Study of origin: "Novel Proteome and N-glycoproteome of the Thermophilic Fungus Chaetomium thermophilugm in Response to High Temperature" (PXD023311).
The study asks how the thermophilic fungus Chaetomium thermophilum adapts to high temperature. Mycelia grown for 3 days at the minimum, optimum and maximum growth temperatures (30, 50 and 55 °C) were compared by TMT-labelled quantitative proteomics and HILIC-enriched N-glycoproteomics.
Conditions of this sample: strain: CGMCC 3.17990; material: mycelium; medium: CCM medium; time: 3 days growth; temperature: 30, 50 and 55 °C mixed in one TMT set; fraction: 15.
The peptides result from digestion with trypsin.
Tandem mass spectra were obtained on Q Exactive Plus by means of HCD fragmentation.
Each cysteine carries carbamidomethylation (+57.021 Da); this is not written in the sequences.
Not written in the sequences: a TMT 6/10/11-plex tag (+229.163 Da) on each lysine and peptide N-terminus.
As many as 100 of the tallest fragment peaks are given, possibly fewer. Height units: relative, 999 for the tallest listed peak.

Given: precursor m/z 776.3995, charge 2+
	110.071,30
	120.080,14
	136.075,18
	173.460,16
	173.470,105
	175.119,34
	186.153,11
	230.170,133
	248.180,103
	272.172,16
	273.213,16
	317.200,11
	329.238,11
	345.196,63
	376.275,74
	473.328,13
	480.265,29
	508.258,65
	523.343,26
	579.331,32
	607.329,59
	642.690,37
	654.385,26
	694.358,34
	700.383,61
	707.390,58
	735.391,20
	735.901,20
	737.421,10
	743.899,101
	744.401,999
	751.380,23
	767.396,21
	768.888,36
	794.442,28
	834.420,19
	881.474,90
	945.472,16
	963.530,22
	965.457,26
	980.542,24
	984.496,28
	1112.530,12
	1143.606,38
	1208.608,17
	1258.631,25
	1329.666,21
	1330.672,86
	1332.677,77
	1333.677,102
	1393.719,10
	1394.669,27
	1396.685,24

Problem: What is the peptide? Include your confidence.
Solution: DYVSGM(+15.99)MFK
Conf.: fairly high, 95%

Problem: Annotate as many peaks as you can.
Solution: 376.275 = y1+, 523.343 = y2+, 654.385 = y3+, 945.472 = y6+, 345.196 = b1+, 508.258 = b2+, 607.329 = b3+, 694.358 = b4+, 751.380 = b5+, 737.421 = y4-CH4SO+, 794.442 = y5-CH4SO+, 881.474 = y6-CH4SO+, 980.542 = y7-CH4SO+, 1143.606 = y8-CH4SO+, 834.420 = b6-CH4SO+, 965.457 = b7-CH4SO+, 1112.530 = b8-CH4SO+, 317.200 = a1+, 480.265 = a2+, 579.331 = a3+, 744.401 = parent-CH4SO++, 767.396 = parent-H2O++, 120.080 = immonium F, 136.075 = immonium Y, 230.170 = whole tag

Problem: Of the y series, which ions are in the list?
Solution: y1, y2, y3 and y6.

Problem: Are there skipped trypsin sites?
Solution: None were missed.

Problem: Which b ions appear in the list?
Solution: b1, b2, b3, b4 and b5.

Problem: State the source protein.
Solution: fumarate reductase (NADH) (CTHT_0054940, G0SBV6, Chaetomium thermophilum), residues 294 to 302.